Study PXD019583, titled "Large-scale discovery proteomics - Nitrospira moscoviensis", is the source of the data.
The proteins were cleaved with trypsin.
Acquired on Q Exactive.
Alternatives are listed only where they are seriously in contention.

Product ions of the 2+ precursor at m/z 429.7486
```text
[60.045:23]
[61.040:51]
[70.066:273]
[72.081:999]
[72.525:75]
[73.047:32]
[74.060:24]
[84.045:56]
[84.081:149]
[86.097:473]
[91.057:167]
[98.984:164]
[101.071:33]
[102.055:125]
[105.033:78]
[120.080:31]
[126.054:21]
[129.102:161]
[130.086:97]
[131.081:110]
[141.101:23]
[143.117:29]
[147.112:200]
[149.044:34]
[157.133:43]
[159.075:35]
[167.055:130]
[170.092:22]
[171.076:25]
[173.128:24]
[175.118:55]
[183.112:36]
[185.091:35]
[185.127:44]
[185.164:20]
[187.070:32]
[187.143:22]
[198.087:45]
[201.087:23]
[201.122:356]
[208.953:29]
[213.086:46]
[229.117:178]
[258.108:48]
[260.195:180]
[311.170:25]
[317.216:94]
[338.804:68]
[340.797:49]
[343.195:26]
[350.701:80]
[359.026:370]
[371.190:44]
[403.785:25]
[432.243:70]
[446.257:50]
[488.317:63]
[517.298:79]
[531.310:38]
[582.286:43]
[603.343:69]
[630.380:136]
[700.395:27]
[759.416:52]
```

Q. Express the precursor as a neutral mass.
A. In daltons, 857.483, from (m/z − 1.00728) × 2.

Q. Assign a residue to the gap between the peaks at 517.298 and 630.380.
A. A gap of 113.082 fits leucine or isoleucine (L/I), residue mass 113.084.

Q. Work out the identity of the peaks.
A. imm(V) = 72.081, imm(E-H2O) = 84.045, imm(K-NH3) = 84.081, imm(L/I) = 86.097, imm(E) = 102.055, y1-H2O = 129.102, y1-NH3 = 130.086, y1 = 147.112, int LA-CO = 157.133, int EG-CO = 159.075, int LA = 185.127, int EG = 187.070, int AE = 201.087, a2 = 201.122, b2 = 229.117, int AEG = 258.108, y2 = 260.195, y3 = 317.216, int LAEG = 371.190, y4 = 446.257, y5 = 517.298, y6 = 630.380, y7 = 759.416

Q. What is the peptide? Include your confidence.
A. VELAEGLK (confidence 0.99)

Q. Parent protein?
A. Putative UDP-glucose 4-epimerase (NITMOv2_4165, A0A0K2GHX0), residues 289 to 296.